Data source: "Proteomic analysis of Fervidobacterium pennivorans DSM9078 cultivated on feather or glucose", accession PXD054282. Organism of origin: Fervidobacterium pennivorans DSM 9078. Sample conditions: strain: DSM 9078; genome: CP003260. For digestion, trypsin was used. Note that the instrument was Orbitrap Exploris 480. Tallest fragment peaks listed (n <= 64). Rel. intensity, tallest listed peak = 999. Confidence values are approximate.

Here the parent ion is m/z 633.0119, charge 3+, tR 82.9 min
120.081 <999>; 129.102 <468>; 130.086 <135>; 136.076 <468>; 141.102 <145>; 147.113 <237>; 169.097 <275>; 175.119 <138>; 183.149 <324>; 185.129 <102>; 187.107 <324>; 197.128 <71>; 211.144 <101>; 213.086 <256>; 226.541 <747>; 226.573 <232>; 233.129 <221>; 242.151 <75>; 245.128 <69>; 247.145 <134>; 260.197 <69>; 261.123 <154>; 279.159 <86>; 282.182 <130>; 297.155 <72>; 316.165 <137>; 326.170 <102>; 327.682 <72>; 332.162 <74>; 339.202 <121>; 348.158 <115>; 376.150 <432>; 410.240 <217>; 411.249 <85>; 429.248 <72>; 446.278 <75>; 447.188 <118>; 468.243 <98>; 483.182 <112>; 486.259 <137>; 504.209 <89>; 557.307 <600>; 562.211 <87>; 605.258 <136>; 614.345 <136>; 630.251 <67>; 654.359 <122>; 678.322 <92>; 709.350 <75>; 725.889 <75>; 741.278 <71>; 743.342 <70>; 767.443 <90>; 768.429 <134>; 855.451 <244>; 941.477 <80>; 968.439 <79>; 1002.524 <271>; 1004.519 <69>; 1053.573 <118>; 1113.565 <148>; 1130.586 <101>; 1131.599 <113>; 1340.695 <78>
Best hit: FPAIQPLQFSEEHILK
Est. probability: 98%
Mods: none
Monoisotopic mass: 1896.0145 Da
Precursor mass error: -0.3 ppm
Share of listed intensity explained: 42%
Bonds covered: 11 of 15
Protein match: Deacetylase, histone deacetylase/acetoin utilization protein (Ferpe_0993, H9UC59)
Protein positions: 51-66
Protein's organism: Fervidobacterium pennivorans
Observed mass: 1896.014 Da
Assigned peaks:
120.081 <999> (immonium F); 129.102 <468> (y1-H2O); 130.086 <135> (y1-NH3); 136.076 <468> (?); 141.102 <145> (?); 147.113 <237> (y1); 169.097 <275> (?); 175.119 <138> (?); 183.149 <324> (?); 185.129 <102> (?); 187.107 <324> (?); 197.128 <71> (?); 211.144 <101> (?); 213.086 <256> (?); 226.541 <747> (?); 226.573 <232> (?); 233.129 <221> (?); 242.151 <75> (?); 245.128 <69> (b2); 247.145 <134> (?); 260.197 <69> (y2); 261.123 <154> (?); 279.159 <86> (?); 282.182 <130> (int(PAI)); 297.155 <72> (?); 316.165 <137> (b3); 326.170 <102> (?); 327.682 <72> (?); 332.162 <74> (?); 339.202 <121> (int(IQP)); 348.158 <115> (?); 376.150 <432> (?); 410.240 <217> (int(PAIQ)); 411.249 <85> (?); 429.248 <72> (b4); 446.278 <75> (?); 447.188 <118> (?); 468.243 <98> (?); 483.182 <112> (int(SEEH)); 486.259 <137> (?); 504.209 <89> (?); 557.307 <600> (b5); 562.211 <87> (?); 605.258 <136> (?); 614.345 <136> (?); 630.251 <67> (?); 654.359 <122> (b6); 678.322 <92> (?); 709.350 <75> (?); 725.889 <75> (y12-H2O++); 741.278 <71> (?); 743.342 <70> (?); 767.443 <90> (b7); 768.429 <134> (y6); 855.451 <244> (y7); 941.477 <80> (?); 968.439 <79> (?); 1002.524 <271> (y8); 1004.519 <69> (?); 1053.573 <118> (?); 1113.565 <148> (y9-NH3); 1130.586 <101> (y9); 1131.599 <113> (y9 isotope); 1340.695 <78> (?)